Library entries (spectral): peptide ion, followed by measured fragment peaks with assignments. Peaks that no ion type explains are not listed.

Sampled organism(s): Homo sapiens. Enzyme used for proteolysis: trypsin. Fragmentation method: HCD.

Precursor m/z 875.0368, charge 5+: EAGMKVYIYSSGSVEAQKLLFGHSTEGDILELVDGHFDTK
110.07 11 imm. H
129.10 27 y1-H2O
136.08 55 imm. Y
147.11 11 y1
230.15 12 y2-H2O
243.13 9 int LE
248.16 100 y2
258.11 9 b3
363.19 8 y3
457.18 8 int DGHF
459.72 9 y8++
510.26 15 y4
516.26 11 y9++
571.78 8 b10++
598.30 12 b6-H2O
616.31 15 b6
647.32 9 y5
704.33 43 y6
761.36 12 b7-H2O
779.37 22 b7
801.36 7 y7-H2O
819.36 82 y7
871.44 14 prec-H2O^5
871.64 20 prec-NH3^5
871.84 27 prec-NH3^5 isotope
872.04 23 prec-NH3^5 2nd isotope
872.24 19 prec-NH3^5 3rd isotope
892.46 42 b8
918.43 63 y8
938.46 13 y17++
967.16 13 y26+++
995.82 34 b28+++
1031.52 33 y9
1037.51 8 b9-H2O
1055.52 17 b9
1071.21 11 b30+++
1077.21 11 y30+++
1106.22 13 y31+++
1114.23 14 b31+++
1142.55 14 b10
1160.57 33 y10
1273.64 13 y11
Probability: 99%

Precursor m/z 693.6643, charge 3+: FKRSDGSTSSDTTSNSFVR
120.08 9 imm. F
175.12 18 y1
189.09 6 int ST
203.07 4 int SD
217.08 4 int DT
421.26 5 y3
474.73 19 b9-H2O++
483.74 5 b9++
484.24 6 b9++ isotope
508.29 22 y4
518.74 7 b10-NH3++
575.76 21 b11-H2O++
584.77 43 b11++
622.33 37 y5
626.29 9 b12-H2O++
634.33 7 b5
635.29 8 b12++
687.66 9 prec-H2O+++
687.99 9 prec-NH3+++
691.35 6 b6
709.36 100 y6
760.37 8 b7-H2O
778.39 5 b7
810.41 72 y7
861.42 9 b8-H2O
879.43 16 b8
894.44 7 y8-NH3
911.46 56 y8
1026.48 33 y9
1113.52 24 y10
1168.53 21 b11
1200.56 24 y11
Probability: 99%

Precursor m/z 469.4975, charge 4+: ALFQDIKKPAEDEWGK
102.06 7 imm. E
120.08 100 imm. F
129.10 59 y1-H2O
130.09 5 y1-NH3
147.11 7 y1
157.13 46 a2
159.09 7 imm. W
173.09 4 int AE-CO
185.13 9 b2
201.09 4 int AE
204.13 8 y2
244.09 2 int QD
257.20 7 int KK
276.13 12 int FQ
390.21 9 y3
391.16 8 int FQD
434.23 2 y11+++
466.21 10 y8++
515.26 2 y13+++
519.26 2 y4
564.29 15 y14+++
594.31 4 y10++
601.98 2 y15+++
634.28 2 y5
650.85 5 y11++
699.85 2 y12-NH3++
708.36 17 y12++
763.32 2 y6
763.88 12 y13-NH3++
772.38 5 y13++
834.37 4 y7
845.93 2 y14++
931.42 31 y8
1059.51 6 y9
Probability: 99%